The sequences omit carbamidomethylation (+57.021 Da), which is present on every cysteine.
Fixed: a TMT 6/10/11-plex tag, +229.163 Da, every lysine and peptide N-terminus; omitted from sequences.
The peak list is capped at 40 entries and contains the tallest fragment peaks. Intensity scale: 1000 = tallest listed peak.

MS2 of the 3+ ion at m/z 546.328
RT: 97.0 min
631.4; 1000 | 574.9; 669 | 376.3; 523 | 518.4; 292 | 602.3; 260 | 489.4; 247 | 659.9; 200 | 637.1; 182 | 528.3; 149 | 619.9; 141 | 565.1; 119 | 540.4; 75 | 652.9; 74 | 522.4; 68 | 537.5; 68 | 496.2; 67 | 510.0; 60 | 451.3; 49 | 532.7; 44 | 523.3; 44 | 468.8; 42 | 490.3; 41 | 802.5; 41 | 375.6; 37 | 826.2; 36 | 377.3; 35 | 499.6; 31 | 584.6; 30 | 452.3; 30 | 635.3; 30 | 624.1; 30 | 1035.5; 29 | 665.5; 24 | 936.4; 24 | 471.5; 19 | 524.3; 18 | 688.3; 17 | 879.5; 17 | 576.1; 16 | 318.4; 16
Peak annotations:
376.3 → y(1) +K
602.3 → y(3) +IL
532.7 → y(7) 2+
936.4 → b(7)
468.8 → b(7) 2+
1035.5 → b(8) +V
518.4 → b(8) 2+
574.9 → b(9) 2+ +I
631.4 → b(10) 2+ +L
659.9 → y(10)-H2O 2+
489.4 → y(2) or y(6) 2+
540.4 → parent-H2O 3+
377.3 → y(1) 13C
First choice: ASGQSFEVILK
Confidence: 0.99
Mods: only the fixed ones
Theoretical neutral mass: 1635.9602 Da
Organism: Mus musculus
Precursor neutral mass: 1635.962 Da

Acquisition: Sample species: Mus musculus. The protein sample was treated with trypsin for digestion. The method of fragmentation was CID. Fragment m/z values are accurate only to about 0.5.